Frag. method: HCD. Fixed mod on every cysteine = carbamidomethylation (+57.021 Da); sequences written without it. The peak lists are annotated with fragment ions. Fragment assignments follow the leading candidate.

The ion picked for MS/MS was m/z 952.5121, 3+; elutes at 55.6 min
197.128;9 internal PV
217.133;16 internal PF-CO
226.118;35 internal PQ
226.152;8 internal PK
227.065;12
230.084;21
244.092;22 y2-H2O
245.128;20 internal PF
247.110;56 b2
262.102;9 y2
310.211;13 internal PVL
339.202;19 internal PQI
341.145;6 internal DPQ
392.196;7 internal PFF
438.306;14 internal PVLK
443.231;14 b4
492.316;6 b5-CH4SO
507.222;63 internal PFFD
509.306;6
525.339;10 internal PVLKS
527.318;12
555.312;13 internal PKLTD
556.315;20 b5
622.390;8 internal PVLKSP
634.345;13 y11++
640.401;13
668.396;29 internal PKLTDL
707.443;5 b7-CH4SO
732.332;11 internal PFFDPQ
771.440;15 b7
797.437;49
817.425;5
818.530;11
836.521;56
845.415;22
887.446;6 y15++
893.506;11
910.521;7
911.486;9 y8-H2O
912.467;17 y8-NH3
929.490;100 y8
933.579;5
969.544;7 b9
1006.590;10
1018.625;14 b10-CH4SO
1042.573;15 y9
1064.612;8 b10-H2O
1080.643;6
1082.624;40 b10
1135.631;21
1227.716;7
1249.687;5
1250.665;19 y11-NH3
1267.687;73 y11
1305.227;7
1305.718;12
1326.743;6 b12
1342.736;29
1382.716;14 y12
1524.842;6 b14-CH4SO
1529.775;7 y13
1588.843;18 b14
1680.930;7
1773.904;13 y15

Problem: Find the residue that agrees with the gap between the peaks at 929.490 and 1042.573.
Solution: Spacing 113.083 -> leucine or isoleucine (L/I), residue mass 113.084.

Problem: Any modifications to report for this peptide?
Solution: Yes. What should be reported: oxidation on M2.

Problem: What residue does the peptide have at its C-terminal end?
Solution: N (asparagine).

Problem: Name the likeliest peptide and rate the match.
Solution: VM[Oxidation]PVLKSPTIPFFDPQIPKLTDLEN, 0.99

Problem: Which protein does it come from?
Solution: Beta-casein (CSN2, P05814), residues 114 to 138.

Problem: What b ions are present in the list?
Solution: b2, b4, b5, b7, b9, b10, b12 and b14.